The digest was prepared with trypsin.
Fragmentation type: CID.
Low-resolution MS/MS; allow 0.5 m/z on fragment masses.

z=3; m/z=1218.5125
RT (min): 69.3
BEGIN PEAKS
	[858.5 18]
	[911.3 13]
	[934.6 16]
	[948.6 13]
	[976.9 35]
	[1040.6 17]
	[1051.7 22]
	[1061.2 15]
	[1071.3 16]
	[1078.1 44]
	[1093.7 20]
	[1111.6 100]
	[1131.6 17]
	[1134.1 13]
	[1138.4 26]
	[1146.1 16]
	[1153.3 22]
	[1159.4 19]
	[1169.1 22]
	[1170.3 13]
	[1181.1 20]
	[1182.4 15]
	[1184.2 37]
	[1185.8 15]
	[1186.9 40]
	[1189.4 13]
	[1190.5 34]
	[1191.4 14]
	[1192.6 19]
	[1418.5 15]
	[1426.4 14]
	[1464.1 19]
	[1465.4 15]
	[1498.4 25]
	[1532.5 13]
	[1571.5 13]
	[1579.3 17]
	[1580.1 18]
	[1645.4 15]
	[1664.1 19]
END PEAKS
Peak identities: y20++ (1078.1); b13 (1498.4); b27++ (1464.1); y21++ (1159.4); y19-H2O++ (1040.6); b29-H2O++ (1579.3); y17++ (934.6); b19++ (1061.2); y8 (911.3); y14 (1532.5)
Candidate sequences: {"YEGTWNNGLQDGYGTETYADGGTYQGQFTN[+0.9840]GMR as its M+1 isotope": "weak"}